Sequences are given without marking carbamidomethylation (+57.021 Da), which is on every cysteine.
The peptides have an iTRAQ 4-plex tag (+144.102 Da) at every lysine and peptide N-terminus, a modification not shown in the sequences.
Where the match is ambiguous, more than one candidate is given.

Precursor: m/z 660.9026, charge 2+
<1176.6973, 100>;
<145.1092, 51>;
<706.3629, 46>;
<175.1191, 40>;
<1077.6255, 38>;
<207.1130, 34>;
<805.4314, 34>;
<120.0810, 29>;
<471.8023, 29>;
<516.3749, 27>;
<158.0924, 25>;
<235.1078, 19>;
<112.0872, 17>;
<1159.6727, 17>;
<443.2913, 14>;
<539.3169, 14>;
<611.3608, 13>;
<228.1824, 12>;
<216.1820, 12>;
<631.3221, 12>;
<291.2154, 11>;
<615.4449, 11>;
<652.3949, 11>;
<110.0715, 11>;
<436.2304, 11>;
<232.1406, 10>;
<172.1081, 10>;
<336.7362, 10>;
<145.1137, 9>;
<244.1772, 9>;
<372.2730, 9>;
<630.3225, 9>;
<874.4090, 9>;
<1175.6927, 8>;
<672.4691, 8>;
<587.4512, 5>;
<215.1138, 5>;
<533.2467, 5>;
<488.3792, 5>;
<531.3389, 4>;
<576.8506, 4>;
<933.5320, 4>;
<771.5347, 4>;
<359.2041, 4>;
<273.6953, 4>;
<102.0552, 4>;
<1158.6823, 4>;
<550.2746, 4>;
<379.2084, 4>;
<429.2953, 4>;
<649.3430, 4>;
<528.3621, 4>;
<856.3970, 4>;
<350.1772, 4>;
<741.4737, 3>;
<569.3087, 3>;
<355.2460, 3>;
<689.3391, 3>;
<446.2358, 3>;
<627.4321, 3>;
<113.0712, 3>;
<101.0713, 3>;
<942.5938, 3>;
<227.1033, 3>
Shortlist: {"VKVGVNGFGR": "99%"}
Elemental formula: C54[13C]6H101N17[15N]2O14
Calculated mass: 1319.7917 Da
Intensity explained: 59%
Cleavages seen: 9 of 9
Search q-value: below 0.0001
Measured neutral mass: 1319.791 Da
Peak identities: cleaved tag = 145.1092 | y7+ = 706.3629 | y1+ = 175.1191 | y9+ = 1077.6255 | y8+ = 805.4314 | imm F = 120.0810 | b7++ = 471.8023 | b2+ = 516.3749 | y1-NH3+ = 158.0924 | imm R-NH3 = 112.0872 | b6++ = 443.2913 | y9++ = 539.3169 | a1+ = 216.1820 | b3+ = 615.4449 | p-NH3++ = 652.3949 | y4+ = 436.2304 | y2+ = 232.1406 | b1+ = 244.1772 | int(KV) = 372.2730 | b4+ = 672.4691 | a3+ = 587.4512 | y2-NH3+ = 215.1138 | y5-NH3+ = 533.2467 | a2+ = 488.3792 | b5+ = 771.5347 | y5+ = 550.2746 | y3+ = 379.2084 | int(KVG) = 429.2953 | y6+ = 649.3430 | int(KVGV) = 528.3621 | y7-NH3+ = 689.3391 | b7+ = 942.5938

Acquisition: Sample species: Mus musculus. The study asks how type I interferon (IFN-α) changes protein phosphorylation in the brain. Primary mouse microglia and astrocytes were treated with IFN-α for 0, 5, 15 and 30 min, and cerebella of transgenic GIFN39 mice with brain-targeted IFN-α production were compared with wild-type mice. Conditions were multiplexed with isobaric labels, and peptides were split into phospho-enriched and non-phosphorylated populations with HILIC fractionation. The sample: material: primary astrocytes; extract: singly phosphorylated peptides; fraction: 2. Proteolysis was carried out with trypsin. The peptides were measured on Q Exactive.